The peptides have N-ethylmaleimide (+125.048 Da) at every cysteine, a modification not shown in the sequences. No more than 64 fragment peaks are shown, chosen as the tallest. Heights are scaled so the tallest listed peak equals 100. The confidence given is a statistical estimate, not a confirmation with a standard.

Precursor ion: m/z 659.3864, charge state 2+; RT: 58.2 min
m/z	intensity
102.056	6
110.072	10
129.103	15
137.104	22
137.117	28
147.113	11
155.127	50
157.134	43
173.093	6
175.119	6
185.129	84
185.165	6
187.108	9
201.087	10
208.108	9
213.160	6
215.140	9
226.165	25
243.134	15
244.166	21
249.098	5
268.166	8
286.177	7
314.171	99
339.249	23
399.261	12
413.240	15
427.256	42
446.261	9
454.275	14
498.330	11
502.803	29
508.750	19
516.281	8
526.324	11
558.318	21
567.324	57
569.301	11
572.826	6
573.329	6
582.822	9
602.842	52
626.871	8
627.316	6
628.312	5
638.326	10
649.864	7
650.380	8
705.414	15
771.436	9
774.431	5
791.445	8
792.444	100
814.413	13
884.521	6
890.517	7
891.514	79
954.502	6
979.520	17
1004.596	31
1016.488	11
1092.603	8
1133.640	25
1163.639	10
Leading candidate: LAELVSK[Label:13C(6)15N(2)]DDLAK[Label:13C(6)15N(2)], confident, 99%
Molecular formula: C45[13C]12H100N10[15N]4O20
Calculated mass: 1316.7522 Da
Precursor mass error: +4.6 ppm
Intensity explained: 80%
Cleavages seen: 11 of 11
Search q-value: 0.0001
Measured neutral mass: 1316.758 Da
Fragment assignments:
102.056	6	immonium E
110.072	10	?
129.103	15	?
137.104	22	?
137.117	28	y1-H2O
147.113	11	?
155.127	50	y1
157.134	43	a2
173.093	6	AE-CO internal
175.119	6	?
185.129	84	b2
185.165	6	LV-CO internal
187.108	9	VS internal
201.087	10	AE internal
208.108	9	?
213.160	6	LV internal
215.140	9	EL-CO internal
226.165	25	y2
243.134	15	EL internal
244.166	21	?
249.098	5	?
268.166	8	?
286.177	7	a3
314.171	99	b3
339.249	23	y3
399.261	12	a4
413.240	15	AELV internal
427.256	42	b4
446.261	9	y8^2
454.275	14	y4
498.330	11	a5
502.803	29	y9^2
508.750	19	?
516.281	8	?
526.324	11	b5
558.318	21	y10-H2O^2
567.324	57	y10^2
569.301	11	y5
572.826	6	?
573.329	6	?
582.822	9	?
602.842	52	y11^2
626.871	8	?
627.316	6	?
628.312	5	?
638.326	10	?
649.864	7	?
650.380	8	precursor-H2O^2
705.414	15	y6
771.436	9	?
774.431	5	y7-H2O
791.445	8	?
792.444	100	y7
814.413	13	?
884.521	6	?
890.517	7	?
891.514	79	y8
954.502	6	?
979.520	17	b9
1004.596	31	y9
1016.488	11	?
1092.603	8	b10
1133.640	25	y10
1163.639	10	b11

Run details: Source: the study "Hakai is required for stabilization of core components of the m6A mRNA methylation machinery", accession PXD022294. The sample was obtained from Drosophila melanogaster. Experimental condition: strain: S2R+; material: cells; silac mix: Hakai knockdown (heavy) vs lacZ control knockdown (light), forward. The digest was prepared with trypsin. Peptides were fragmented with HCD and the spectra were recorded on Q Exactive Plus.